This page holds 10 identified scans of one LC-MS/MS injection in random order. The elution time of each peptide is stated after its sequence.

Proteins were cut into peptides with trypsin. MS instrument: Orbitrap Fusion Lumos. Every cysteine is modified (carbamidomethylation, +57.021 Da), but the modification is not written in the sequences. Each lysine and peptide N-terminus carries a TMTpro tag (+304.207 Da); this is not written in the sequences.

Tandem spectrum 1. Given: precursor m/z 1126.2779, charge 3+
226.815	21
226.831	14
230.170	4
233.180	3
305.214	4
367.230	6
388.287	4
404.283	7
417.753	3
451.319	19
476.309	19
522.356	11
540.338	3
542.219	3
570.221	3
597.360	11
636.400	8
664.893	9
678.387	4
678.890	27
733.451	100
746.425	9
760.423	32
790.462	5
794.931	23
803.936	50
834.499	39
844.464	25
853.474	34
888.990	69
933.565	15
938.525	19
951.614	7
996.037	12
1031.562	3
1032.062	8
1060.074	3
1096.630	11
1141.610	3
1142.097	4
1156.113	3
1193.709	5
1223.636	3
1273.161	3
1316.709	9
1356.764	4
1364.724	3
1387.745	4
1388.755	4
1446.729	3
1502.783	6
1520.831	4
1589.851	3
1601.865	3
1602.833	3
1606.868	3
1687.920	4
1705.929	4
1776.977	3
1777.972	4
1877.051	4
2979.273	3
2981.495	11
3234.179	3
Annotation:
y1 +K	451.319
y2 +A	522.356
y3 +N	636.400
y4 +P	733.451
y4²⁺	367.230
y5 +T	834.499
y5²⁺	417.753
y6 +V	933.565
y7 +Y	1096.630
y9 +GY	1316.709
y10 +A	1387.745
b1 +V	404.283
b3 +KD	951.614
b3²⁺	476.309
b4²⁺ +Q	540.338
b5 +N	1193.709
b5²⁺	597.360
b6 +Y	1356.764
b6²⁺	678.890
b7²⁺ +Y	760.423
b8 +S	1606.868
b8²⁺	803.936
b9 +V	1705.929
b9²⁺	853.474
b10 +A	1776.977
b10²⁺	888.990
b11²⁺ +V	938.525
b8-NH3	1589.851
b8-H2O²⁺	794.931
b9-H2O	1687.920
b9-H2O²⁺	844.464
whole tag	305.214
y10 iso1	1388.755
b10 iso1	1777.972
Interpretation: VKDQNYYSVAVNAGYYVTPNAK, 0.99
RT: 68.9 min

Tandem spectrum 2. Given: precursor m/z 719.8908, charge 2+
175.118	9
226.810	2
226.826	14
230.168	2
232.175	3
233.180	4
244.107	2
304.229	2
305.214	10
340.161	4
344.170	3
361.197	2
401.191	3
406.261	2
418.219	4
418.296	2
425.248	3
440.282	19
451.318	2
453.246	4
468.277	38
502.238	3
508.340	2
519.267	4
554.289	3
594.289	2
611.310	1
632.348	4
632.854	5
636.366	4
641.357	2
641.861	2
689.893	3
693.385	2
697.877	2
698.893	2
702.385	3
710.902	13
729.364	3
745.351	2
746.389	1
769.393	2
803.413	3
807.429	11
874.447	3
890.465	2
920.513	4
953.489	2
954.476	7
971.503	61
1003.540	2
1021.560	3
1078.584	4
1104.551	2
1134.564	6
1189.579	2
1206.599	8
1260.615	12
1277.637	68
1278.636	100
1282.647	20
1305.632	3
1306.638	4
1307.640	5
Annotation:
y1 +R	175.118
y2 +W	361.197
y3 +G	418.219
y4 +T	519.267
y5 +I	632.348
y6 +N	746.389
y7 +G	803.413
y8 +A	874.447
y9 +P	971.503
b1 +Y	468.277
b3 +PA	636.366
b4 +G	693.385
b5 +N	807.429
b6 +I	920.513
b7 +T	1021.560
b8 +G	1078.584
y2-NH3	344.170
y3-NH3	401.191
y4-NH3	502.238
y6-NH3	729.364
y9-H2O	953.489
y9-NH3	954.476
a1	440.282
internal-PAGN	340.161
internal-PAGNI	453.246
internal-PAGNIT	554.289
whole tag	305.214
Interpretation: YPAGNITGWR, 0.99
RT: 62.7 min

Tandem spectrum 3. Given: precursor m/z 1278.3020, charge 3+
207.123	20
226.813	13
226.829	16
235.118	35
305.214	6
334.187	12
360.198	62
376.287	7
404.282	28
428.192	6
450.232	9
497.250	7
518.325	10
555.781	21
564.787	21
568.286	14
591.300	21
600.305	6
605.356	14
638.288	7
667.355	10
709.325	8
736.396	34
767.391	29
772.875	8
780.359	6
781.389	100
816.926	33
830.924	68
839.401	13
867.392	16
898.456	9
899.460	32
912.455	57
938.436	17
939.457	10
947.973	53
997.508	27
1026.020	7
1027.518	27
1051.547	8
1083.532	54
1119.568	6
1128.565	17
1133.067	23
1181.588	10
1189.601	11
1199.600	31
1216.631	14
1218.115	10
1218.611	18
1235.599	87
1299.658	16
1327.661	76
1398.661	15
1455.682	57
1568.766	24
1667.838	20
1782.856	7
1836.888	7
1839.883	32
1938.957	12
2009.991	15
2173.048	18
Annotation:
y3 +QGR	360.198
y5 +YD	638.288
y6 +A	709.325
y7 +A	780.359
y8 +S	867.392
y9 +A	938.436
y12 +PSL	1235.599
y13 +Y	1398.661
y14 +G	1455.682
y15 +I	1568.766
y16 +V	1667.838
y17 +D	1782.856
y18 +G	1839.883
y19 +V	1938.957
y20 +A	2009.991
y21 +Y	2173.048
b1 +V	404.282
b2 +N	518.325
b3 +S	605.356
b4 +M	736.396
b5 +Y	899.460
b6 +Q	1027.518
b7 +T	1128.565
b8 +A	1199.600
b9 +Q	1327.661
b11²⁺ +PH	781.389
b12²⁺ +V	830.924
b13²⁺ +Y	912.455
b14²⁺ +A	947.973
b15²⁺ +V	997.508
b16²⁺ +G	1026.020
b17²⁺ +D	1083.532
b18²⁺ +V	1133.067
b19²⁺ +I	1189.601
b20²⁺ +G	1218.115
b21²⁺ +Y	1299.658
b8-H2O	1181.588
b11-NH3²⁺	772.875
b14-NH3²⁺	939.457
a1	376.287
internal-PH-CO	207.123
internal-PH	235.118
internal-PHV	334.187
internal-PHVY	497.250
internal-PHVYA	568.286
internal-PHVYAV	667.355
whole tag	305.214
b20²⁺ iso1	1218.611
Interpretation: VNSMYQTAQPHVYAVGDVIGYPSLASAAYDQGR, 0.99
RT: 81.6 min

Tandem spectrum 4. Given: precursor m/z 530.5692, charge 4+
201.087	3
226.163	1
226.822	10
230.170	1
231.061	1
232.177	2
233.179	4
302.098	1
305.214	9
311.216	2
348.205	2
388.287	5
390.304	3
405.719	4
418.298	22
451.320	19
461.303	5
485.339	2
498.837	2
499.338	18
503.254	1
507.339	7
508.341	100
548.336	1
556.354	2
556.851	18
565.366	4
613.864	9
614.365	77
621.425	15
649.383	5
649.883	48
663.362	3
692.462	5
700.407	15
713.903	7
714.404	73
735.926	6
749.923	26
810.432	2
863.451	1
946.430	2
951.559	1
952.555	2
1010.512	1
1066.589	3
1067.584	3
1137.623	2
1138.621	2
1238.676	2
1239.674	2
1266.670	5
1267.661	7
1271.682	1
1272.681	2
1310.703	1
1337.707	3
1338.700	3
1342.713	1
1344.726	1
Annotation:
y1 +K	451.320
y1²⁺	226.163
y2 +G	508.341
y3 +L	621.425
y3²⁺	311.216
y4 +A	692.462
b1 +I	418.298
b2 +F	565.366
b3²⁺ +K	499.338
b4²⁺ +D	556.851
b5²⁺ +D	614.365
b6²⁺ +A	649.883
b7²⁺ +E	714.404
b8²⁺ +A	749.923
b4-NH3²⁺	548.336
a1	390.304
internal-AE	201.087
internal-DD	231.061
internal-DDA	302.098
internal-KDD	663.362
internal-FKDD	810.432
whole tag	305.214
Interpretation: IFKDDAEALGK, 0.99
RT: 69.3 min

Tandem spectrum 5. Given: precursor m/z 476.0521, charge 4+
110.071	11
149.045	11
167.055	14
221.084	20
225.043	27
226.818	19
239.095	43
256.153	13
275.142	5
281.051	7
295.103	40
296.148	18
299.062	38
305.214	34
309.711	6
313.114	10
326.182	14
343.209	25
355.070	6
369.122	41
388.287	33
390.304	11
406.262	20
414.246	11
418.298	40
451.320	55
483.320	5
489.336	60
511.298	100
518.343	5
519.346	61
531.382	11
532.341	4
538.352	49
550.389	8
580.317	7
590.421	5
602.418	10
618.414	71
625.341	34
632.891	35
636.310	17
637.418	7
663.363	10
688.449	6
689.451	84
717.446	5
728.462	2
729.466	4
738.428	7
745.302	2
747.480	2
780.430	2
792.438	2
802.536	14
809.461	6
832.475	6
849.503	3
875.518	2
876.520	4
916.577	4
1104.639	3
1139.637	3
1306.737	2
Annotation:
y1 +K	451.320
y2 +S	538.352
y3 +V	637.418
b1 +I	418.298
b2 +A	489.336
b3 +I	602.418
b4 +D	717.446
b5 +D	832.475
b6²⁺ +K	632.891
a1	390.304
internal-DDK	663.363
whole tag	305.214
Interpretation: IAIDDKVSK, 0.99
Probable co-eluting peptide: TIVALNPAPAR, charge 3, m/z 476.29; its peaks: y3 343.209, y4 414.246, y5 511.298, b2 519.346, b3 618.414, y6 625.341, b4 689.451, y7 738.428, b5 802.536, y8 809.461, b6 916.577
RT: 60.2 min

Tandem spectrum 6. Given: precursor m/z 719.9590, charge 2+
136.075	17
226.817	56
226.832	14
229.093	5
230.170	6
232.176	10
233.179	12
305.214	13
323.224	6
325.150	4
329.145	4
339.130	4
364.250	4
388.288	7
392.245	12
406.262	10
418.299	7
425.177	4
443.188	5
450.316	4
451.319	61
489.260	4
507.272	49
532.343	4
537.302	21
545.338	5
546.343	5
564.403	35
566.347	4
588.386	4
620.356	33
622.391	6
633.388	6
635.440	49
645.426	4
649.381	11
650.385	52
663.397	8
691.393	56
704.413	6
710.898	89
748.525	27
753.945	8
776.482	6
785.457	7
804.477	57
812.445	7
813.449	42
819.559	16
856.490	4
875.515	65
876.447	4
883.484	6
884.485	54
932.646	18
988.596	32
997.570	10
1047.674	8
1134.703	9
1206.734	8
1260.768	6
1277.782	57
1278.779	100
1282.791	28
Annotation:
y1 +K	451.319
y2 +L	564.403
y3 +A	635.440
y4 +L	748.525
y5 +A	819.559
y6 +L	932.646
y7 +D	1047.674
b1 +S	392.245
b2 +D	507.272
b3 +L	620.356
b4 +A	691.393
b5 +L	804.477
b6 +A	875.515
b7 +L	988.596
b2-H2O	489.260
a1	364.250
a4	663.397
a5	776.482
whole tag	305.214
Interpretation: SDLALALK, 0.99
RT: 72.8 min

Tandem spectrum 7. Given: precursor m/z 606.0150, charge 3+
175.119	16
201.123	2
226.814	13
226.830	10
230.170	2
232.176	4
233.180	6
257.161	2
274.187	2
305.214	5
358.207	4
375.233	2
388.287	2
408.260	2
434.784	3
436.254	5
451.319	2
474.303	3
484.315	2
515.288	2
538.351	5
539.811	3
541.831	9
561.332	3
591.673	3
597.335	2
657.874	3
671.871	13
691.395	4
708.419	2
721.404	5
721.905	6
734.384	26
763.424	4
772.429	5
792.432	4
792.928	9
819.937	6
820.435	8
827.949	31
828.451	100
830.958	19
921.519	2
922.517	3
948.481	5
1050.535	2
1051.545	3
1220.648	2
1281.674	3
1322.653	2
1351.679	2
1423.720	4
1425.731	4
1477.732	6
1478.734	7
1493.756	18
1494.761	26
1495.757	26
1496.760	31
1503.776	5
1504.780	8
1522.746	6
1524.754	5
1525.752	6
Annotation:
y1 +R	175.119
y2 +V	274.187
y3 +T	375.233
y4 +V	474.303
y6 +EM	734.384
y8 +VD	948.481
b1 +M	436.254
b2²⁺ +K	434.784
b3²⁺ +V	484.315
b4²⁺ +D	541.831
b6²⁺ +EM	671.871
b7²⁺ +V	721.404
y2-NH3	257.161
y3-NH3	358.207
a1	408.260
whole tag	305.214
b7²⁺ iso1	721.905
Interpretation: MKVDEMVTVR, 0.99
RT: 61.5 min

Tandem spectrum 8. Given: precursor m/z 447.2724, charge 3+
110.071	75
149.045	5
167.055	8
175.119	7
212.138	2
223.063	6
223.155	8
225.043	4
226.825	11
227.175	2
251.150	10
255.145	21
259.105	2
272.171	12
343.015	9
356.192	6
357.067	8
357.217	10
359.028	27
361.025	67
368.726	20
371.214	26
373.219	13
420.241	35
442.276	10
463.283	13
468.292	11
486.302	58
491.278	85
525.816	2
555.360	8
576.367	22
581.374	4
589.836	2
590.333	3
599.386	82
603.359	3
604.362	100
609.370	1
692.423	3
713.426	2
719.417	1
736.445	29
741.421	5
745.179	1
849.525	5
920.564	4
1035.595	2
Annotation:
y1 +R	175.119
y2 +P	272.171
y3 +T	373.219
y4 +L	486.302
y5 +L	599.386
y6 +H	736.445
y6²⁺	368.726
y7 +I	849.525
y8 +A	920.564
b1 +D	420.241
b2 +A	491.278
b3 +I	604.362
b4 +H	741.421
b4²⁺	371.214
y2-NH3	255.145
y3-NH3	356.192
y4-H2O	468.292
y5-H2O	581.374
y6-NH3	719.417
b7-H2O²⁺	525.816
a2	463.283
a3	576.367
a4	713.426
internal-IH-CO	223.155
internal-LL	227.175
internal-IH	251.150
imm. H	110.071
Interpretation: DAIHLLTPR, 0.99
RT: 60.2 min

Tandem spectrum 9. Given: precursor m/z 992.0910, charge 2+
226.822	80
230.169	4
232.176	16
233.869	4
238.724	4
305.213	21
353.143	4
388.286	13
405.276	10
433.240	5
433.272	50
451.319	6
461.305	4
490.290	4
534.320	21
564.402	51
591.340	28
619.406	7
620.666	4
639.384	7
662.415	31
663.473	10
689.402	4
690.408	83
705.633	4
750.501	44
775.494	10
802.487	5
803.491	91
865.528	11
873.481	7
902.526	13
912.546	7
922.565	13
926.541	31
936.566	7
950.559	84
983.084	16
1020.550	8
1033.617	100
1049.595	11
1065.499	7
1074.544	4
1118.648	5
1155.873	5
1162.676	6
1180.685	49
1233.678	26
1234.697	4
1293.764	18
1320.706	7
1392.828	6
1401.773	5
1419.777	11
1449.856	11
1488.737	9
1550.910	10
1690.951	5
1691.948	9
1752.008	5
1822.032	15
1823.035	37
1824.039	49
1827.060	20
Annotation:
y2 +KL	564.402
y3 +V	663.473
y4 +S	750.501
y5 +D	865.528
y6 +A	936.566
y7 +P	1033.617
y8 +F	1180.685
y9 +I	1293.764
y10 +V	1392.828
y11 +G	1449.856
y12 +T	1550.910
b1 +Q	433.272
b2 +T	534.320
b3 +G	591.340
b4 +V	690.408
b5 +I	803.491
b6 +F	950.559
b8 +PA	1118.648
b9 +D	1233.678
b10 +S	1320.706
b11 +V	1419.777
b12²⁺ +K	926.541
y8-H2O	1162.676
b11-H2O	1401.773
a1	405.276
a4	662.415
a5	775.494
a6	922.565
precursor-H2O²⁺	983.084
internal-SVK	619.406
internal-PADSVK	902.526
whole tag	305.213
Interpretation: QTGVIFPADSVKL, 0.99
RT: 82.9 min

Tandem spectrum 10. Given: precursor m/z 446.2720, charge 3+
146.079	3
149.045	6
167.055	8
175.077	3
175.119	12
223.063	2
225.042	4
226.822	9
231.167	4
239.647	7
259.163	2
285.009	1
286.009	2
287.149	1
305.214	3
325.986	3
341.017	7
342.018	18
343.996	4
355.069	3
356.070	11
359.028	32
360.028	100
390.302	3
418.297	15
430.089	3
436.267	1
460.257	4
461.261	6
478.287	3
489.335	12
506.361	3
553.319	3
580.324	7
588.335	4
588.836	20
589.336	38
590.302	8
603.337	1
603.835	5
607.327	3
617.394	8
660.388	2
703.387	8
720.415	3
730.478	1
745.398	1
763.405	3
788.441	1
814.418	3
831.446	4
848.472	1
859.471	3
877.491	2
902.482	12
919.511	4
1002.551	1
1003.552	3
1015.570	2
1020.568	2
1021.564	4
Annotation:
y1 +R	175.119
y3 +FR	478.287
y3²⁺	239.647
y4 +E	607.327
y5 +L	720.415
y6 +Q	848.472
y7 +A	919.511
y7²⁺	460.257
b1 +L	418.297
b2 +A	489.335
b3 +Q	617.394
b4 +L	730.478
y3-NH3	461.261
y4-NH3	590.302
y5-NH3	703.387
y6-NH3	831.446
y7-NH3	902.482
a1	390.302
whole tag	305.214
Interpretation: LAQLEFRR, 0.99
RT: 59.5 min